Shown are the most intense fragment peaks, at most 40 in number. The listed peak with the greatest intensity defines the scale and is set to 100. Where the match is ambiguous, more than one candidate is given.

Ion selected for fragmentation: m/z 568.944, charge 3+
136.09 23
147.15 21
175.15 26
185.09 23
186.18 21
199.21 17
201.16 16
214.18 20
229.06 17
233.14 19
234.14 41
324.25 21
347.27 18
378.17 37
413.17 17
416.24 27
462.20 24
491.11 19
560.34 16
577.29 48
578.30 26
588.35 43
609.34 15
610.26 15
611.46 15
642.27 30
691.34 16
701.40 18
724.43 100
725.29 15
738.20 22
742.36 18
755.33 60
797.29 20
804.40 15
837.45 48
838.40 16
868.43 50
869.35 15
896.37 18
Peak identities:
mz,ion
147.15,y1
234.14,y2
347.27,y3
462.20,y4
577.29,y5
724.43,y6
837.45,y7
642.27,b6
755.33,b7
378.17,b7++
868.43,b8
416.24,b4-H2O
725.29,y6 isotope
838.40,y7 isotope
869.35,b8 isotope
Sequences that fit:
1) DNGM[Oxidation]HALIIFDDLSK, probability 99%
Modifications: oxidation on M4
Intensity explained: 53%
Backbone bonds with an ion: 9 of 14
Taxon: Prymnesium parvum

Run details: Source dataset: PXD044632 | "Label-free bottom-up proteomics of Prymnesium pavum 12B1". The sample was prepared from Prymnesium parvum. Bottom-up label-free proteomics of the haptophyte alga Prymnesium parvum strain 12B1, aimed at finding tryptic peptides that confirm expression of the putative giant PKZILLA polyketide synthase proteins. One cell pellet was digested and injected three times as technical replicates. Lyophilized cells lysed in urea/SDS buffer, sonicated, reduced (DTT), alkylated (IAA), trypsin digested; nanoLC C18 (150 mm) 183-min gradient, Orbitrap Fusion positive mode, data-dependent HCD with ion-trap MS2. The sample: strain: 12B1; material: lyophilized cell pellet; extract: tryptic peptides (urea/SDS lysate). Digestion of the proteins employed trypsin. Instrument: Orbitrap Fusion (fragmentation by HCD). The fragment scans are low resolution (about ±0.5 m/z).